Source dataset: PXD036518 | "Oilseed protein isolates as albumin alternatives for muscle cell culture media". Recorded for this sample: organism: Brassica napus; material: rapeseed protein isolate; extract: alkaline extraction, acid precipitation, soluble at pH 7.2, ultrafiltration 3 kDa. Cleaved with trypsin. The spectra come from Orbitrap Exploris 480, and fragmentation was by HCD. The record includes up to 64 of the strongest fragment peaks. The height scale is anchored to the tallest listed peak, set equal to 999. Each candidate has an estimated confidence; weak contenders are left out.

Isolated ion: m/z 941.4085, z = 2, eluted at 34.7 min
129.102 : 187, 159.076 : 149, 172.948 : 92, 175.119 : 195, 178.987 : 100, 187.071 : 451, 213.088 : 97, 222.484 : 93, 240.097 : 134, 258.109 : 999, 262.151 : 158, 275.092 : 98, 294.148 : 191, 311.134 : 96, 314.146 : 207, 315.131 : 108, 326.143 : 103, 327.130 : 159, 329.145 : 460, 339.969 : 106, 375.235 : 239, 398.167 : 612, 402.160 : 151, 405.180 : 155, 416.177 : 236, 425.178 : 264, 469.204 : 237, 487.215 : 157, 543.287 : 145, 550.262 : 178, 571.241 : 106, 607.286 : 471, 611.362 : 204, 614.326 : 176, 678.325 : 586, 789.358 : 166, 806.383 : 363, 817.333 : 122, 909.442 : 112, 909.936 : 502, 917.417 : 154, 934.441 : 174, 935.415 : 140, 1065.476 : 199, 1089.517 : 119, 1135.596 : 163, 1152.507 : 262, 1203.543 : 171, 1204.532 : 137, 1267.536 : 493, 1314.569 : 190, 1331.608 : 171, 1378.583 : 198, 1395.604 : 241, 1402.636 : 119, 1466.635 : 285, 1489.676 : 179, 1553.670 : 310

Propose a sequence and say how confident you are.
DAAASAQDSMQQAGQQM(+15.99)K (0.99)

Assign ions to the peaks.
294.15: y2
550.26: y4
607.29: y5
678.33: y6
806.38: y7
934.44: y8
1065.48: y9
1152.51: y10
1267.54: y11
1395.60: y12
1466.64: y13
1553.67: y14
187.07: b2
258.11: b3
329.15: b4
416.18: b5
487.22: b6
817.33: b9
129.10: y1-H2O
405.18: y3-NH3
543.29: y5-CH4SO
614.33: y6-CH4SO
789.36: y7-NH3
917.42: y8-NH3
1203.54: y11-CH4SO
1331.61: y12-CH4SO
1378.58: y12-NH3
1402.64: y13-CH4SO
1489.68: y14-CH4SO
240.10: b3-H2O
311.13: b4-H2O
398.17: b5-H2O
469.20: b6-H2O
159.08: a2
314.15: int GQQ
315.13: int AQD
402.16: int SAQD

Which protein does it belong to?
(rape) hypothetical protein (DARMORV10_C03P40070.1, A0A816I6W5, Brassica napus), residues 32 to 49; number of other genes with the same peptide: 1.